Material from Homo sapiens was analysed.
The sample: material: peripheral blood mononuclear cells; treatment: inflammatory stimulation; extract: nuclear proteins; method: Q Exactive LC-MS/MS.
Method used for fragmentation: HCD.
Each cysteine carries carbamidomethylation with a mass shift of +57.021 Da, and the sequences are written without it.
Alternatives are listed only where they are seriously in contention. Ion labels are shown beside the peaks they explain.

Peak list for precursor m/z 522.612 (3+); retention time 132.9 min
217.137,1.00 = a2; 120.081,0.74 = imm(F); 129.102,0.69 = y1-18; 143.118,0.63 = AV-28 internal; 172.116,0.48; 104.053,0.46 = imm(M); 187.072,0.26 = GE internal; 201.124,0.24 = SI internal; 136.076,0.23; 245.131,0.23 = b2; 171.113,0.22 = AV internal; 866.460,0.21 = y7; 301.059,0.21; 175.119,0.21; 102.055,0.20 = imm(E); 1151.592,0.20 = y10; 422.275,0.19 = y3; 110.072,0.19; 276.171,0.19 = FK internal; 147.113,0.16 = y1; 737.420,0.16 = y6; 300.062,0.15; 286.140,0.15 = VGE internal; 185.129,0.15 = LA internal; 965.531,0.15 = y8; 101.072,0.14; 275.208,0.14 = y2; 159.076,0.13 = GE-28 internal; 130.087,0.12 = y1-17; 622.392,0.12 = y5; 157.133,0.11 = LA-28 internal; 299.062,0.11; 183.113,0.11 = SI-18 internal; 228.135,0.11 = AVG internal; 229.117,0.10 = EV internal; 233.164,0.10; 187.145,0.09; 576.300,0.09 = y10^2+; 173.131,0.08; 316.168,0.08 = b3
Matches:
- MLAVGEVEDSIFKK (confidence 99%)
Monoisotopic mass: 1564.8171 Da | Matched intensity: 79% | Source protein: 5'-3' exoribonuclease 2 (XRN2, Q9H0D6) | Protein positions: 393-406 | Precursor neutral mass: 1564.814 Da